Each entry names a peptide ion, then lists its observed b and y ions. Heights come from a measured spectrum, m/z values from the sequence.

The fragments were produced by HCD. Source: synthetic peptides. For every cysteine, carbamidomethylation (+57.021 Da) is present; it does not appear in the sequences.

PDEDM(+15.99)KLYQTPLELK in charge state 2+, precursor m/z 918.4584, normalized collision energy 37
[147.113:86] <y1>
[213.087:36] <b2>
[260.197:85] <y2>
[342.130:28] <b3>
[389.239:34] <y3>
[457.157:52] <b4>
[502.324:15] <y4>
[599.376:100] <y5>
[604.192:10] <b5>
[619.274:11] <b10++>
[700.424:36] <y6>
[732.287:14] <b6>
[845.371:24] <b7>
[991.546:29] <y8>
[1008.434:43] <b8>
[1136.493:15] <b9>
[1237.541:31] <b10>

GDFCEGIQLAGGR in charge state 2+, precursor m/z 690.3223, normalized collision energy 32
[173.056:3] <b2>
[175.119:5] <y1>
[232.140:6] <y2>
[289.162:33] <y3>
[320.124:13] <b3>
[360.199:39] <y4>
[473.283:33] <y5>
[480.155:4] <b4>
[530.764:5] <y10++>
[601.342:67] <y6>
[604.298:1] <y11++>
[609.197:4] <b5>
[666.219:3] <b6>
[714.426:19] <y7>
[771.447:100] <y8>
[779.303:3] <b7>
[900.490:63] <y9>
[907.361:1] <b8>
[1060.520:27] <y10>
[1207.589:2] <y11>

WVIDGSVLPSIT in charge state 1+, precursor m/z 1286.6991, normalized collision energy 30
[233.150:8] <y2>
[286.155:78] <b2>
[320.182:4] <y3>
[399.239:68] <b3>
[417.234:100] <y4>
[514.266:34] <b4>
[530.318:60] <y5>
[658.320:77] <b6>
[757.388:91] <b7>
[870.472:51] <b8>
[1054.557:3] <b10>

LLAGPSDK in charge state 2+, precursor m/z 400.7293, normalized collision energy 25
[227.175:34] <b2>
[262.140:2] <y2>
[298.213:2] <b3>
[344.187:3] <y7++>
[446.225:8] <y4>
[503.246:16] <y5>
[574.283:100] <y6>
[687.367:14] <y7>

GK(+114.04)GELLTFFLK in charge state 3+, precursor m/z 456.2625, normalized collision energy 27
[147.113:14] <y1>
[243.619:4] <b4++>
[260.197:10] <y2>
[300.167:14] <b2>
[328.194:7] <y5++>
[357.188:3] <b3>
[384.736:3] <y6++>
[407.265:20] <y3>
[486.231:15] <b4>
[554.334:35] <y4>
[599.315:60] <b5>
[655.381:100] <y5>
[712.399:12] <b6>
[768.465:26] <y6>
[813.446:3] <b7>
[881.549:7] <y7>

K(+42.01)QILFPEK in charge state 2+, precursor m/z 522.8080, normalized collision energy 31
[147.113:16] <y1>
[276.155:6] <y2>
[299.171:53] <b2>
[373.208:100] <y3>
[412.255:26] <b3>
[520.277:33] <y4>
[525.340:11] <b4>
[633.361:21] <y5>
[672.408:7] <b5>
[746.445:47] <y6>
[874.503:11] <y7>